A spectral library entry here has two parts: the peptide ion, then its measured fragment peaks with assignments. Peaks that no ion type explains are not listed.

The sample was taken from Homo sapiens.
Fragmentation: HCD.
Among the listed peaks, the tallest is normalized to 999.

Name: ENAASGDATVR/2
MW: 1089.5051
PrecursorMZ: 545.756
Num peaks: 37
117.0659 32 internal-SG-CO
131.0813 24 internal-AS-CO
141.0657 31 internal-AS-H2O
145.0605 57 internal-SG
158.0922 69 y1-NH3
159.0761 40 internal-AS
173.1279 27 internal-TV-CO
175.1187 225 y1
186.0871 46 internal-NA
201.1230 135 internal-TV
216.0973 21 a2
226.0819 108 b2-H2O
227.0654 46 b2-NH3
244.0923 214 b2
257.1242 26 internal-NAA
257.1598 43 y2-NH3
260.0874 86 internal-SGD
274.1869 67 y2
297.1189 46 b3-H2O
315.1292 40 b3
331.1249 29 internal-ASGD
353.1779 22 y7++
375.2345 134 y3
379.6910 22 y8-H2O++
428.2621 27 y4-H2O
446.2714 565 y4
561.2987 189 y5
618.3196 470 y6
687.3430 53 y7-H2O
705.3513 999 y7
758.3761 84 y8-H2O
776.3875 291 y8
829.4157 40 y9-H2O
847.4239 59 y9
848.4290 64 y9 13C
943.4569 23 y10-H2O
961.4675 42 y10
Chance of being right: 90%